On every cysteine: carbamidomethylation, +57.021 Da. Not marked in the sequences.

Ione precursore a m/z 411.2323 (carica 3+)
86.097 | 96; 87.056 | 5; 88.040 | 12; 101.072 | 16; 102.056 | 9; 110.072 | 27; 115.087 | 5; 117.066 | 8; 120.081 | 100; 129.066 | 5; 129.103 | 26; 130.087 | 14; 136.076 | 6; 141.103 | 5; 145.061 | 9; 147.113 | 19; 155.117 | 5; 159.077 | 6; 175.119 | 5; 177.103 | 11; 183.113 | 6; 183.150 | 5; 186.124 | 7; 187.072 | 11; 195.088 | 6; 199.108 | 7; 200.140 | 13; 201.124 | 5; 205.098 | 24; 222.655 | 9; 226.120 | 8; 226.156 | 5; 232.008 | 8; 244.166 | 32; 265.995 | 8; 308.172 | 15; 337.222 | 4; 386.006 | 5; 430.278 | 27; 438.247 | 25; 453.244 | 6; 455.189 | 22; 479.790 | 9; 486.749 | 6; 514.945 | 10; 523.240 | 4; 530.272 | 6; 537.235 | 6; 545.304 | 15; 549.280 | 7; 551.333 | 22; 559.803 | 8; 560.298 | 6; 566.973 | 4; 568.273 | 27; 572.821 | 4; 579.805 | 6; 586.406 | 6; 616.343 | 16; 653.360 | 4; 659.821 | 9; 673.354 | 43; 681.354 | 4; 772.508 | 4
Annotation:
147.113  y1 +K
244.166  y2 +P
438.247  y4 +GH
551.333  y5 +L
559.803  y10++
453.244  b4
568.273  b5 +D
681.354  b6 +L
129.103  y1-H2O
130.087  y1-NH3
226.156  y2-H2O
183.150  a2
653.360  a6
616.343  prec++
308.172  LGH internal
455.189  PQND internal
86.097  immonium L/I
87.056  immonium N
88.040  immonium D
101.072  immonium Q
110.072  immonium H
First choice: LPQNDLLGHPK (50%); alternatively IPQNDLLGHPK (50%)
Mass alone cannot separate the I and L versions.
Observed mass: 1230.675 Da

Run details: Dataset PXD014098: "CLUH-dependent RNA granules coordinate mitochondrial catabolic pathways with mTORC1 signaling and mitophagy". The sample was taken from Mus musculus. The study asks how the mRNA-binding protein CLUH organises mitochondrial metabolism in liver cells in response to nutrients. Label-free proteomics compared primary hepatocytes from liver-specific Cluh knockout mice and wild-type littermates, under basal glucose-rich medium and after 2 h of HBSS starvation. Recorded for this sample: material: primary hepatocytes; genotype: liver-specific Cluh knockout. enzyme=trypsin. Spectra were acquired by HCD fragmentation; the instrument was Q Exactive.